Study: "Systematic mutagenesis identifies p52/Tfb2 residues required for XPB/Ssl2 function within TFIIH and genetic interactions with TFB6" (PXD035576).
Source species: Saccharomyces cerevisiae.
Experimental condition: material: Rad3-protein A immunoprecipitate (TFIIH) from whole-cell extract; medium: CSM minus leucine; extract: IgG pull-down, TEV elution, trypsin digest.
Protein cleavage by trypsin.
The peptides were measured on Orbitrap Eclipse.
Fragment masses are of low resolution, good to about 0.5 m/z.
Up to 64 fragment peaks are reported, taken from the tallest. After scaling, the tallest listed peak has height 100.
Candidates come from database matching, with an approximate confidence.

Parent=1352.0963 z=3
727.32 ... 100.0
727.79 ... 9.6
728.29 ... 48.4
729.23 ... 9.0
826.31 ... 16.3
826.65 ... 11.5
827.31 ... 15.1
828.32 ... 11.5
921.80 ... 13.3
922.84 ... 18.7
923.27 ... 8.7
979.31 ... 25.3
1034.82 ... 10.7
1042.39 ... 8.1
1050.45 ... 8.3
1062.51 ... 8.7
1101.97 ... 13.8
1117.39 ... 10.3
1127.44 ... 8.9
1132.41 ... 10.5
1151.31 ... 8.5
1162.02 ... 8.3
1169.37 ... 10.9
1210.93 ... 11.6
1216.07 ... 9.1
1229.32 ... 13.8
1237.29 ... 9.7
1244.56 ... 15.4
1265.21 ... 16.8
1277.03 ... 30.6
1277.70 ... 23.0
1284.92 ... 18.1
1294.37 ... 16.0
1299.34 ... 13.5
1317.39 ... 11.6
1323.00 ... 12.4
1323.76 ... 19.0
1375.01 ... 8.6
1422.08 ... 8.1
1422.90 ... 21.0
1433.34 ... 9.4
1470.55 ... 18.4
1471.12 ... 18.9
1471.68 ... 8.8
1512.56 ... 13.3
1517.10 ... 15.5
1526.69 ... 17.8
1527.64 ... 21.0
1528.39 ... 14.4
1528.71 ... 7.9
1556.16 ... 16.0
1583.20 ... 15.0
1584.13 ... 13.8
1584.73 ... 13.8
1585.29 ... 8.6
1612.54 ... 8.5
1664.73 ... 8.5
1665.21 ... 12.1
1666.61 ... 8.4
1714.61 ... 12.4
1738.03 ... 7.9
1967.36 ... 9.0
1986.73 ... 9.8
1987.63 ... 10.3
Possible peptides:
- SDVIFPILIPTLLAPPIDAFRASALGSLAEVAGSALYKR isolated at M+1: 50%
- something unlisted: 50%
Precursor neutral mass: 4053.267 Da (M+1 peak)
Peaks accounted for: 1277.70 y12; 1127.44 y22++; 1528.39 y30++; 1323.00 y38+++; 1422.90 b13